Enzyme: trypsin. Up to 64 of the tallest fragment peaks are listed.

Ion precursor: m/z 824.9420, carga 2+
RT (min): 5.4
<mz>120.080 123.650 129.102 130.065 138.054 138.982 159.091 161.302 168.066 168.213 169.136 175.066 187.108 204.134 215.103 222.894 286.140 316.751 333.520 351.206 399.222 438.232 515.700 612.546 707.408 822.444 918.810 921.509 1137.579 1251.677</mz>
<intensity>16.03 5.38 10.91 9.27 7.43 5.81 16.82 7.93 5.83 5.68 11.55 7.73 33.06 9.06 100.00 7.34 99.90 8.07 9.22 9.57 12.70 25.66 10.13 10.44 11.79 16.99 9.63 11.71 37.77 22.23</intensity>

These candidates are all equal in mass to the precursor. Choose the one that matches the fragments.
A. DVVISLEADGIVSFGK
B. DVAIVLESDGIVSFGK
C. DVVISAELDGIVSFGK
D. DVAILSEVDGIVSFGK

It is D, DVAILSEVDGIVSFGK. The b and y ions that match come to 6 for A, 8 for B, 6 for C and 10 for D.

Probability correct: 0.99
Fragment assignments: 120.080 = imm F; 129.102 = y1-H2O; 187.108 = a2; 204.134 = y2; 215.103 = b2; 286.140 = b3; 351.206 = y3; 399.222 = b4; 438.232 = y4; 707.408 = y7; 822.444 = y8; 921.509 = y9; 1137.579 = y11